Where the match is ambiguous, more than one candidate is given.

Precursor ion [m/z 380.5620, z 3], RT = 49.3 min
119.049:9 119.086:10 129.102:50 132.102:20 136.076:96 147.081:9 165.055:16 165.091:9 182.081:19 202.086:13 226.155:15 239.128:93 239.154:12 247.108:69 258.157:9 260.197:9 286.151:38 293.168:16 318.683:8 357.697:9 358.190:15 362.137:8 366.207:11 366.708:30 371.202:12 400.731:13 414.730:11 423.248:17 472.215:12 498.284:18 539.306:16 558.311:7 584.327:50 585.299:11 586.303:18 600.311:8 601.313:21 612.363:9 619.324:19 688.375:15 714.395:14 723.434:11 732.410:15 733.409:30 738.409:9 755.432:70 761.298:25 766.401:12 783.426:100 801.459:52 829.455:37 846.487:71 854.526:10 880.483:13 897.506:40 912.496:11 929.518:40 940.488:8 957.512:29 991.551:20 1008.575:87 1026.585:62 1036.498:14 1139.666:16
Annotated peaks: y1 at 132.102, a2 at 258.157, y2 at 260.197, b2 at 286.151, b5(2+) at 318.683, internal-PRPF at 498.284, b4 at 539.306, internal-PRPFPK at 723.434, a6 at 755.432, b6-NH3 at 766.401, b6 at 783.426, y7 at 854.526, b7 at 880.483, b8-NH3 at 991.551, b8 at 1008.575, precursor at 1139.666
ID: REPRPFPKL
Assignment confidence: high, 99%
Modified residues: none; Elemental formula: C53H86N16O12; Calculated monoisotopic mass: 1138.6611 Da; Matched intensity: 28%; Bonds covered: 6 of 8; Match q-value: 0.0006; From protein: Thymidylate synthase (TYMS, P04818); Location: 271-279

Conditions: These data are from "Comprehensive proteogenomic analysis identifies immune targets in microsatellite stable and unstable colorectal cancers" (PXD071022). Sample species: Homo sapiens. Experimental condition: material: primary tumor tissue (large intestine); clinical group: colorectal adenocarcinoma; extract: HLA class I peptides (W6/32 immunoprecipitation). Digestion: none; peptides measured without protease treatment. Acquired on Orbitrap Ascend.